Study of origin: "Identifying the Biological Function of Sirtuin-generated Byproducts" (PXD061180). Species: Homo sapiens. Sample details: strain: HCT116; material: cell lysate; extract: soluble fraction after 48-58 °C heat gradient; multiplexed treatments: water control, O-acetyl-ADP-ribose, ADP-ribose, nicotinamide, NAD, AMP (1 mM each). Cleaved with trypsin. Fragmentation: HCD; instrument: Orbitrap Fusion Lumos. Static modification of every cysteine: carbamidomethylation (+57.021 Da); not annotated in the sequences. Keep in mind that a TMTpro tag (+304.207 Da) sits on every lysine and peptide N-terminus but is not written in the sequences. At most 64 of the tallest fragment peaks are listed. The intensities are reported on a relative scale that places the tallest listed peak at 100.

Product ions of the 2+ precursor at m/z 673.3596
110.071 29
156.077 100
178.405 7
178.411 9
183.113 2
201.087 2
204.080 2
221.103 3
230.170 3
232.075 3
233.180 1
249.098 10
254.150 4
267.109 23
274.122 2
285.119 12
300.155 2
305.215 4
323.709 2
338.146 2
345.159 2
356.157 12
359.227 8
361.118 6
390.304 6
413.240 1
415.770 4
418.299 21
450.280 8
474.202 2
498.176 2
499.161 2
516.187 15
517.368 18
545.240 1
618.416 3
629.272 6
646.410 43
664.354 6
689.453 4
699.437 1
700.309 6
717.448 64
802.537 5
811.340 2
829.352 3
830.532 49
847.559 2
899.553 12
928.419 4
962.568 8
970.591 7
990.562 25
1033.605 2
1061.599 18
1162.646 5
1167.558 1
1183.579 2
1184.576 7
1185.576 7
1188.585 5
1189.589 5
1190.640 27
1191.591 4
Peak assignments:
- y1, 156.08
- b4, 717.45
- b5, 830.53
- b3, 646.41
- imm. H, 110.07
- b8, 1190.64
- b6, 990.56
- y2-H2O, 267.11
- b1, 418.30
- b2, 517.37
- b7, 1061.60
- y4, 516.19
- y2, 285.12
- y3, 356.16
- a6, 962.57
- int(CAE), 361.12
- a1, 390.30
- precursor-H2O^2+, 664.35
- y6, 700.31
- y5, 629.27
- a5, 802.54
- a8, 1162.65
- cleaved tag, 305.22
- a4, 689.45
- y8, 928.42
- int(CA), 232.08
- y7, 829.35
- a3, 618.42
- a7, 1033.61
- y4-H2O, 498.18
- int(VEA), 300.16
- int(ALC), 345.16
- int(CA-CO), 204.08
- int(LC), 274.12
- y7-H2O, 811.34
- int(EALC), 474.20
- int(EA), 201.09
- y3-H2O, 338.15
- b4-H2O, 699.44
- int(VEAL), 413.24
Call: LVEALCAEH - firm, 99%
Formula: C52[13C]7H97N13[15N]2O18S
Theoretical neutral mass: 1344.7032 Da
Precursor mass error: +1.1 ppm
Intensity explained: 82%
Species: Homo sapiens
Observed mass: 1344.705 Da